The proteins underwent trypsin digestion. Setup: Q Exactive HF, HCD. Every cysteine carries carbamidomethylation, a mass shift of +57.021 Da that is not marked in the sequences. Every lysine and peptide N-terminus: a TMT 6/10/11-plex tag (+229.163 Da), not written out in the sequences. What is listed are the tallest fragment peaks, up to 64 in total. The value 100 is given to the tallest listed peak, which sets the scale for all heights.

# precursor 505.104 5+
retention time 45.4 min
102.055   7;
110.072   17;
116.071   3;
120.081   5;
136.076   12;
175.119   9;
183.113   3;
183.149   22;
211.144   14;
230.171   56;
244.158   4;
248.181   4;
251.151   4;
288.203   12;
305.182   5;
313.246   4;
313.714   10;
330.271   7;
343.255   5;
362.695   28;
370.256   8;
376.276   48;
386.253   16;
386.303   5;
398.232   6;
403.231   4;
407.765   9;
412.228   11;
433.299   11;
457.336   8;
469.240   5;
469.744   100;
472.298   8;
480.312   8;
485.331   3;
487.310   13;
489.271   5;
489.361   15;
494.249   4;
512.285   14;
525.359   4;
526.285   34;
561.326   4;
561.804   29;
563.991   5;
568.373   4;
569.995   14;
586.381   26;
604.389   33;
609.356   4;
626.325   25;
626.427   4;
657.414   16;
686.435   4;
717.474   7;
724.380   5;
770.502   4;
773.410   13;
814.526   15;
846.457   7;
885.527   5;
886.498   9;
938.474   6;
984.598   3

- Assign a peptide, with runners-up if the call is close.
  ELHDVDLAEVKPLVEK (high, 98%)

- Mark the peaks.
  102.055 (imm E) | 110.072 (imm H) | 183.149 (internal-PL-CO) | 211.144 (internal-PL) | 230.171 (cleaved tag) | 244.158 (y2-H2O 2+) | 251.151 (internal-LH) | 305.182 (b3 2+) | 362.695 (b4 2+) | 376.276 (y1) | 407.765 (y5 2+) | 412.228 (b5 2+) | 457.336 (internal-VK) | 469.744 (b6 2+) | 472.298 (b2) | 487.310 (y2-H2O) | 526.285 (b7 2+) | 561.804 (b8 2+) | 569.995 (b11 3+) | 586.381 (y3-H2O) | 604.389 (y3) | 609.356 (b3) | 626.325 (b9 2+) | 657.414 (internal-AEVK) | 717.474 (y4) | 724.380 (b4) | 814.526 (y5) | 938.474 (b6)

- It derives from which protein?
  Protein NDRG1 (Ndrg1, Q6JE36), residues 4 to 19.